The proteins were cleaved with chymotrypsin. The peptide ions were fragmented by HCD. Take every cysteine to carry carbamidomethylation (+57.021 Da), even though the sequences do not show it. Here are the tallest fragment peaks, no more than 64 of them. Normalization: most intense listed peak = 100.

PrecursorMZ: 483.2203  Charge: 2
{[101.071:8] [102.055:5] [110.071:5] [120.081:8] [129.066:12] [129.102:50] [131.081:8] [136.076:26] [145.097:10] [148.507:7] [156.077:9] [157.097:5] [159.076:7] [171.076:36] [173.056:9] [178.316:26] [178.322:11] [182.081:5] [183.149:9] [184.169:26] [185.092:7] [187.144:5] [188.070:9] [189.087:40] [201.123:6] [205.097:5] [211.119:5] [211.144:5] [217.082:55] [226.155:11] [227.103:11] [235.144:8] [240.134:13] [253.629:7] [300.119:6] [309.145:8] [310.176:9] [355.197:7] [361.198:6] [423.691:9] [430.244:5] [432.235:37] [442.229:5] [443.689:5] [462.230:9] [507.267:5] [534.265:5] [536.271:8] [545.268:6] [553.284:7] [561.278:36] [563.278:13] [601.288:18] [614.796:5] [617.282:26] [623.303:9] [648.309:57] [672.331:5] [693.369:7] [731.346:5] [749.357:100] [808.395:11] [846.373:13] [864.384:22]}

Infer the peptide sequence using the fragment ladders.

The uncharged mass of the precursor at m/z 483.2203 (2+) is 964.426 Da.

Reading the y ions from the C-terminus, with water plus a proton (19.018) as the start:
y1 205.097: +186.079 = W
y2 361.198: +156.101 = R
y3 432.235: +71.037 = A
y4 561.278: +129.043 = E
y5 648.309: +87.031 = S
y6 749.357: +101.048 = T
y7 864.384: +115.027 = D
Mass difference, last y ion to MH+: 101.05 = T

The spectrum is assigned to TDTSEARW, calculated mass 964.425 Da.

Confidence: high, 99%
Interpreted peaks: 102.055 immonium E | 189.087 a2 | 205.097 y1 | 217.082 b2 | 300.119 b3-H2O | 361.198 y2 | 423.691 y7-H2O^2+ | 432.235 y3 | 561.278 y4 | 648.309 y5 | 731.346 y6-H2O | 749.357 y6 | 846.373 y7-H2O | 864.384 y7